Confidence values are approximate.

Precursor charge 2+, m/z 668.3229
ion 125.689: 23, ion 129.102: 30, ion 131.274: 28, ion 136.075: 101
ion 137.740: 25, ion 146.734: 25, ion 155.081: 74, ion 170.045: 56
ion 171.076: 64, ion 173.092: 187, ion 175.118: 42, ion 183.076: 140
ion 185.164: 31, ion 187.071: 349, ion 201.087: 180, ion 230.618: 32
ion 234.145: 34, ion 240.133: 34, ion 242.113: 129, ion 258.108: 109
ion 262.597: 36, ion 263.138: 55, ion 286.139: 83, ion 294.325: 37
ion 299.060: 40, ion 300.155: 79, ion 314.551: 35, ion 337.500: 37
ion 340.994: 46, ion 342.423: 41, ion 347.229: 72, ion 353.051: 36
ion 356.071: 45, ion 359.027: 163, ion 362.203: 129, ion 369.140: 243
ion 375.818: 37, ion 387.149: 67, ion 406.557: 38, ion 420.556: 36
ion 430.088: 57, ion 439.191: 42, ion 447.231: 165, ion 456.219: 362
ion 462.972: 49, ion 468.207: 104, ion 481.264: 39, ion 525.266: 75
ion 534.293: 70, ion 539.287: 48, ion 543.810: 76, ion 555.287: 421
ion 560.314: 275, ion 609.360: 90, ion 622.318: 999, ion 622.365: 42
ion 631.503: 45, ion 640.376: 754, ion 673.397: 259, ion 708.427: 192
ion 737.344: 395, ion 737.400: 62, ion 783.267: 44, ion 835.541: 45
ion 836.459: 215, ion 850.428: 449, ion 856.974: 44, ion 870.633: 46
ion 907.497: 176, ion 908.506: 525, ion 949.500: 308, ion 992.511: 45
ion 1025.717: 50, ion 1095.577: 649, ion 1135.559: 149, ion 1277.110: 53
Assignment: EAGEVIDPYGGTK
Est. probability: 99%
Mods: none
Molecular formula: C58H90N14O22
Calculated mass: 1334.6354 Da
Mass error: -3.1 ppm
Share of listed intensity explained: 36%
Bond coverage: 8 of 12
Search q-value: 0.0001
Order taken from the database: E1-A2, G10-K13
Ion assignments: 362.203 y4 | 525.266 y5 | 622.318 y6 | 737.344 y7 | 850.428 y8 | 949.500 y9 | 1135.559 y11 | 201.087 b2 | 258.108 b3 | 387.149 b4 | 129.102 y1-18 | 183.076 b2-18 | 369.140 b4-18 | 468.207 b5-18 | 173.092 a2 | 286.139 internal GEV | 136.075 Imm-Y

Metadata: organism=Staphylococcus aureus. Protein digestion was performed with trypsin. Spectra were acquired on Q Exactive.